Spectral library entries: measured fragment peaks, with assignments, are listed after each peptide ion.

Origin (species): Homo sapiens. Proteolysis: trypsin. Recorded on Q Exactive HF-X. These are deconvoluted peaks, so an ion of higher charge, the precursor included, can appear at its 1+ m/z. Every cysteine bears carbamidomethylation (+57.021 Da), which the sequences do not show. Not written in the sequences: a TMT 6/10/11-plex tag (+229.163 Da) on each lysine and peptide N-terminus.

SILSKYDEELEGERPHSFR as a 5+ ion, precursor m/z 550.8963
102.055 30 immonium E
110.071 22 immonium H
112.087 6 immonium R-NH3
115.087 7
120.081 6 immonium F
136.076 44 immonium Y
155.082 6
175.119 29 y(1)
215.140 9
230.171 59 whole tag
235.120 8 internal PH
245.077 7 internal DE
279.098 7 internal YD
309.084 6
317.203 21 b(1)
327.094 7
376.277 8
409.220 10 y(3)
427.287 8 internal SK-H2O
430.287 56 b(2)
445.299 6 internal SK
543.372 16 b(3)
546.280 7 y(4)
643.332 38 y(5)
723.389 13 internal SKYD
782.406 7 y(6)-NH3
799.434 15 y(6)
803.576 13
903.641 7
959.667 27 a(5)
968.473 12 y(8)-NH3
969.653 11 b(5)-H2O
985.498 75 y(8)
987.662 88 b(5)
1042.622 8
1069.613 27
1075.690 17
1079.504 5
1083.703 14
1096.527 30 y(9)-H2O
1110.635 6
1114.542 80 y(9)
1122.731 15 a(6)
1150.726 18 b(6)
1179.680 14
1207.675 29
1212.765 10
1227.626 51 y(10)
1265.754 100 b(7)
1275.807 9
1338.658 13 y(11)-H2O
1356.668 18 y(11)
1366.801 15 a(8)
1394.797 44 b(8)
1446.918 6
1449.693 6
1467.700 7 y(12)-H2O
1485.712 9 y(12)
1495.846 22 a(9)
1523.839 36 b(9)
1600.740 6 y(13)
1751.056 6
2592.685 12
2595.387 12
Reliability: 0.99

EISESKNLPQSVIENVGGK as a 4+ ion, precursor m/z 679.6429
101.071 6 immonium Q
102.055 7 immonium E
110.072 23
115.087 5
120.081 19
133.043 6
136.076 10
141.102 3
155.082 3
155.126 4
156.124 3
158.093 3
158.137 3
173.150 7
175.119 11
175.157 3
176.160 5
186.153 6
188.160 7
198.088 3
199.072 3
214.509 3
216.098 3
226.119 8
229.167 3
230.171 100 whole tag
248.181 22
257.126 4
262.087 3
273.213 6
290.081 3
295.142 10 internal PQS-H2O
301.209 4
313.152 5 internal PQS
313.245 3
329.240 4
330.271 3
331.219 4 a(1)
343.255 4
359.214 8 b(1)
361.210 9
376.277 19 y(1)
433.298 8 y(2)
442.323 3
460.280 6
472.297 4 b(2)
490.320 38 y(3)
531.316 12
559.330 3 b(3)
589.388 4 y(4)
602.355 12
673.391 8
703.432 3 y(5)
1132.664 8 b(6)
1218.712 6 a(7)
1229.698 3
1246.708 41 b(7)
1331.797 24 a(8)
1359.791 38 b(8)
1556.911 4 a(10)
1584.904 8 b(10)
1643.940 5 a(11)
1653.925 12 b(11)-H2O
1671.938 8 b(11)
Reliability: 0.99

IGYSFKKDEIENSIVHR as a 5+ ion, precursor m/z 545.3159
102.055 7 immonium E
104.053 5
110.071 22 immonium H
120.081 11 immonium F
136.076 10 immonium Y
156.593 4 y(2)++
158.093 5 y(1)-NH3
166.062 3
173.129 5
175.119 48 y(1)
206.127 4 y(3)++
230.171 33 whole tag
237.135 6 internal VH
248.181 6
252.148 5
295.152 8 y(2)-NH3
312.179 24 y(2)
315.260 3 a(1)
343.255 5 b(1)
376.276 4
400.277 7 b(2)
411.247 57 y(3)
464.272 4
524.332 10 y(4)
531.318 3
563.340 7 b(3)
602.357 7
650.372 4 b(4)
677.383 4
725.407 6 y(6)
977.623 3 internal FKKD
1039.625 6
1089.660 5
1138.691 6
1220.717 6
1253.721 5
1355.768 6
1460.652 14
1469.862 11
1477.641 18
1480.646 7
1511.958 6 b(7)
1598.907 7
1601.913 4
1626.987 47 b(8)
1634.763 100
1728.034 18 a(9)
1756.029 82 b(9)
1841.120 14 a(10)
1842.033 7
1869.115 24 b(10)
1956.074 7
1970.164 16 a(11)
1998.158 44 b(11)
2015.187 4
2067.186 3
2084.206 12 a(12)
2095.182 6 b(12)-NH3
2112.199 43 b(12)
2171.239 18 a(13)
2179.232 6
2181.221 14 b(13)-H2O
2199.233 13 b(13)
2267.299 6
Reliability: 0.99